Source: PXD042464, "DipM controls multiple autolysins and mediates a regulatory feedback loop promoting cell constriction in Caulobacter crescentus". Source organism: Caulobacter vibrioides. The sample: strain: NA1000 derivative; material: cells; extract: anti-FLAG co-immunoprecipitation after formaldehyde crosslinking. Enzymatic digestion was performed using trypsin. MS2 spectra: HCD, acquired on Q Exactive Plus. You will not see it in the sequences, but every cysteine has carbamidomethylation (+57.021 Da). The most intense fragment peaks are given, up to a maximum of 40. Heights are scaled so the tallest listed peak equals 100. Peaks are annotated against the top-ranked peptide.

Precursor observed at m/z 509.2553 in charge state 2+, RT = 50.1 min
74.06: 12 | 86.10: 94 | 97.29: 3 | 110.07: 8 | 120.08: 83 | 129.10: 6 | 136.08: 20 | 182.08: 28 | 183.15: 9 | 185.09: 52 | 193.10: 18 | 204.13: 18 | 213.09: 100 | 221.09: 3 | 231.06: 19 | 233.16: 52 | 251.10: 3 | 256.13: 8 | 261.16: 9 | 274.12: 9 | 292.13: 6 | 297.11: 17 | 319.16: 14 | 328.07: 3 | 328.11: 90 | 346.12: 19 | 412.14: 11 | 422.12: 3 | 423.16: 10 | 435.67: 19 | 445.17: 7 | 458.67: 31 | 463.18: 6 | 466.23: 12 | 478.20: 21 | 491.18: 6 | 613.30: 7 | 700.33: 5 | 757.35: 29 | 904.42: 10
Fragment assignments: 86.10 (imm(L/I)), 120.08 (imm(F)), 129.10 (y1-H2O+), 204.13 (y2+), 233.16 (a2+), 261.16 (b2+), 274.12 (int. FGS-H2O), 292.13 (int. FGS), 319.16 (y3+), 466.23 (y4+), 613.30 (y5+), 700.33 (y6+), 757.35 (y7+), 904.42 (y8+)
Rank 1: LFGSFFDGK 0.99
Mods: none
Theoretical neutral mass: 1016.4967 Da
Error: -0.7 ppm
Intensity explained: 41%
Bonds covered: 7 of 8
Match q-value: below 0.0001
Taxon: Caulobacter vibrioides